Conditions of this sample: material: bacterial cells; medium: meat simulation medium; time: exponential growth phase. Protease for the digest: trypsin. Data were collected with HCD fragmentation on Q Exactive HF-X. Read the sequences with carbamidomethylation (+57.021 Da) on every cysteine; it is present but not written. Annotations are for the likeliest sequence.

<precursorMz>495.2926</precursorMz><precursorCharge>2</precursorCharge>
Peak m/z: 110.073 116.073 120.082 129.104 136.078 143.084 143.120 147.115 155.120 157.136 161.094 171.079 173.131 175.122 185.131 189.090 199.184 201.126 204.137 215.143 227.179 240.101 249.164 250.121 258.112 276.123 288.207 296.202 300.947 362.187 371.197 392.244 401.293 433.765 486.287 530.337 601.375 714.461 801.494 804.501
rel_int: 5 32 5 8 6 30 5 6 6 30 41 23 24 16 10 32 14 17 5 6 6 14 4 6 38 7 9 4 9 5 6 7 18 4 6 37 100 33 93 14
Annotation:
* 175.122 = y1 +R
* 288.207 = y2 +I
* 401.293 = y3 +I
* 530.337 = y4 +E
* 601.375 = y5 +A
* 714.461 = y6 +L
* 801.494 = y7 +S
* 189.090 = b2 +ST
* 276.123 = b3 +S
* 392.244 = y7-H2O++
* 171.079 = b2-H2O
* 258.112 = b3-H2O
* 371.197 = b4-H2O
* 161.094 = a2
* 486.287 = prec-H2O++
* 157.136 = LA-CO internal
* 173.131 = SL-CO internal
* 185.131 = LA internal
* 199.184 = II-CO internal
* 201.126 = SL internal
* 227.179 = II internal
Possible sequences: {"STSLAEIIR": "99%"}
Mods: none
Monoisotopic mass: 988.5553 Da
Precursor error: +15.5 ppm
Matched intensity: 76%
Bond coverage: 7 of 8
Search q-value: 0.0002
Neutral mass: 988.571 Da
Stretches of unproven order: S1-T2